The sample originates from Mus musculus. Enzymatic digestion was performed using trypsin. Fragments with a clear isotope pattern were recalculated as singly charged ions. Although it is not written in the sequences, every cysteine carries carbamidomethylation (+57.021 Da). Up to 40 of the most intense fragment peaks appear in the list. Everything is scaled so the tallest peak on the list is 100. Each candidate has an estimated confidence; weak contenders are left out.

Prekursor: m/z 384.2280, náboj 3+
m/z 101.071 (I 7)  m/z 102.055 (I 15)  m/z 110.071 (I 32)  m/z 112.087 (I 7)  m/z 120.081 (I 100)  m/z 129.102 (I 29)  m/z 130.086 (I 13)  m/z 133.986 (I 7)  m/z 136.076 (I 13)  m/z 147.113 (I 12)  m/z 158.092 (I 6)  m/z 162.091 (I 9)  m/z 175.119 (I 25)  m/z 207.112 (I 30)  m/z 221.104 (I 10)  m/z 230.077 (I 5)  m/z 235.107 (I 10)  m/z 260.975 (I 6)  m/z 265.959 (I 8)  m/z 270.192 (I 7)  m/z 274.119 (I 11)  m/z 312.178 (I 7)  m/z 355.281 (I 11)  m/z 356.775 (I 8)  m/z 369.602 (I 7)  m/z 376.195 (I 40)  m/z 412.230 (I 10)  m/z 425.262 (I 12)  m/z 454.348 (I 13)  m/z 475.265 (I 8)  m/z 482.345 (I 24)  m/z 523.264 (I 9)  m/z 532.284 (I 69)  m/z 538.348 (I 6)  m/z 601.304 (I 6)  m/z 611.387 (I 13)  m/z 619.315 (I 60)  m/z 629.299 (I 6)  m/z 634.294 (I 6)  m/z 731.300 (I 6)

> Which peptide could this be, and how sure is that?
{"RLLVEQAGHK": "almost certain"}

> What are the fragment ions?
101.071 imm(Q); 102.055 imm(E); 110.071 imm(H); 112.087 imm(R-17); 129.102 y(1)-18; 130.086 y(1)-17; 147.113 y(1); 270.192 b(2); 355.281 a(3); 412.230 y(4); 454.348 a(4); 482.345 b(4); 523.264 y(5)-17; 611.387 b(5)

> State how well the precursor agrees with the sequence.
Compared with the calculated m/z (384.2279), the error amounts to +0.3 ppm.